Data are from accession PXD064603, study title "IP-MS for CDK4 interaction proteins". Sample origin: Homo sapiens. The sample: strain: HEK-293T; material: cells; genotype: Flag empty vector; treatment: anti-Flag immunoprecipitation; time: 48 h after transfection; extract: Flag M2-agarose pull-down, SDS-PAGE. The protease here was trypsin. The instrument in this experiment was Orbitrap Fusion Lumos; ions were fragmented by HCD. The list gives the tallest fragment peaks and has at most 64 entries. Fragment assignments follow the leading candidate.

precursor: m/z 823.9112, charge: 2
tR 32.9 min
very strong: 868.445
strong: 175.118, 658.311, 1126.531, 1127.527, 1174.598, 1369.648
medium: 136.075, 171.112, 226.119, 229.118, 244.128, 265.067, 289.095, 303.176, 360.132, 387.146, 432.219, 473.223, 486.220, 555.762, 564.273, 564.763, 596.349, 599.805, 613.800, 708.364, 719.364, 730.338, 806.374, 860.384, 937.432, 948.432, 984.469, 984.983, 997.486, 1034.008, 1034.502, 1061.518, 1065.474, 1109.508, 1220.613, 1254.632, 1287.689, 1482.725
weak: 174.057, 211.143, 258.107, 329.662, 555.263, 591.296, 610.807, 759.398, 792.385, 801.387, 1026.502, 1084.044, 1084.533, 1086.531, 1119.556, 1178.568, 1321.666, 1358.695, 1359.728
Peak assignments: {"175.118": "y1", "289.095": "b2", "360.132": "b3", "801.387": "y7-H2O", "948.432": "y8", "1061.518": "y9", "1174.598": "y10", "1287.689": "y11"}
Putative peptide: NC[Propionamide]AILIENDQSISR
Est. probability: 40%